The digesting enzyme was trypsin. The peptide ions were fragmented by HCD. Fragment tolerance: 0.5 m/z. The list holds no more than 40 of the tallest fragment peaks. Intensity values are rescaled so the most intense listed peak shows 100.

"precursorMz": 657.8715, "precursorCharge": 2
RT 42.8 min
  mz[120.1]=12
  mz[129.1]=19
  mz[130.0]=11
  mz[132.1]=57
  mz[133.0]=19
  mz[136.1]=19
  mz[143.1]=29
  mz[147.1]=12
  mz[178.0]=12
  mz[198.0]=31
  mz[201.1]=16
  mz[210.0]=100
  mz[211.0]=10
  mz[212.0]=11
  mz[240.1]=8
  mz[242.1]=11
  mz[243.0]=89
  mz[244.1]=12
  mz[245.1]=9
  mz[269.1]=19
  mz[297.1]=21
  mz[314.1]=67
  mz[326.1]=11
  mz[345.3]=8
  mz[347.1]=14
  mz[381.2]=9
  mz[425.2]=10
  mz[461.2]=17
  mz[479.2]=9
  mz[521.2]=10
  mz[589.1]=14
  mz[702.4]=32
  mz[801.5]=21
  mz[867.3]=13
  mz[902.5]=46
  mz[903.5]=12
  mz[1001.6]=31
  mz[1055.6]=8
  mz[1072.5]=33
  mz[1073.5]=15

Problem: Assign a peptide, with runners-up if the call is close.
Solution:
  GGQAVTVLQNTVK - near certain, 99%

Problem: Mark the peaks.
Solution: 243.0 [b(3)], 314.1 [b(4)], 902.5 [y(8)], 1072.5 [y(10)], 702.4 [y(6)], 1001.6 [y(9)], 801.5 [y(7)], 297.1 [b(4)-NH3], 129.1 [y(1)-H2O], 461.2 [y(4)], 1073.5 [y(10) iso1], 347.1 [y(3)], 589.1 [y(5)], 903.5 [y(8) iso1], 147.1 [y(1)], 1055.6 [y(10)-NH3]